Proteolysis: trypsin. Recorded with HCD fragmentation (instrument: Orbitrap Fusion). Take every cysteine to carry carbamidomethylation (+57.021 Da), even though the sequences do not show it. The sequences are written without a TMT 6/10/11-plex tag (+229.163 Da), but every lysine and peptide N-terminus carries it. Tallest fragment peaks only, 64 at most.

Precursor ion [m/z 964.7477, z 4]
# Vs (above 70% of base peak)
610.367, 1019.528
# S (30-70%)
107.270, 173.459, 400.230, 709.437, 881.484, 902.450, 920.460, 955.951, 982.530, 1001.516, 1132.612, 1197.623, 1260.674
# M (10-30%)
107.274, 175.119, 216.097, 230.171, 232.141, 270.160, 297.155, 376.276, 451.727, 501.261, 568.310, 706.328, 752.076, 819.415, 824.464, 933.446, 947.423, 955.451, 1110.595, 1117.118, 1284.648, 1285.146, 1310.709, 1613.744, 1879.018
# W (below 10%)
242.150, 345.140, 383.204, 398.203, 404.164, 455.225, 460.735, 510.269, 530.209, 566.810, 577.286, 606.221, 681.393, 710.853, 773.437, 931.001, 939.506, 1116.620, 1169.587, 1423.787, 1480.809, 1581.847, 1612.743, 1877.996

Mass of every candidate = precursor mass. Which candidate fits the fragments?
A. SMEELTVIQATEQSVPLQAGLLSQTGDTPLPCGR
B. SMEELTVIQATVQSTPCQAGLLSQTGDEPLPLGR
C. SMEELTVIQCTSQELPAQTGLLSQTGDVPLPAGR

The answer is C.

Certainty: secure
Marked peaks:
y1	175.12
int(SQ)	216.10
intact tag	230.17
y2	232.14
int(IQ)	242.15
int(PAQ)	297.16
int(SQE)	345.14
y4-NH3	383.20
int(PAQT)	398.20
y4	400.23
int(PAQTG)	455.23
int(PAQTGL)	568.31
b3	577.29
y6	610.37
b4	706.33
y7	709.44
b5	819.42
y8	824.46
y9	881.48
b6-H2O	902.45
b6	920.46
y19-NH3(2+)	931.00
y19(2+)	939.51
y10	982.53
b7-H2O	1001.52
b7	1019.53
y11	1110.60
b8	1132.61
y12	1197.62
b9	1260.67
y13	1310.71
y14	1423.79
y15	1480.81
y16	1581.85
y19	1878.00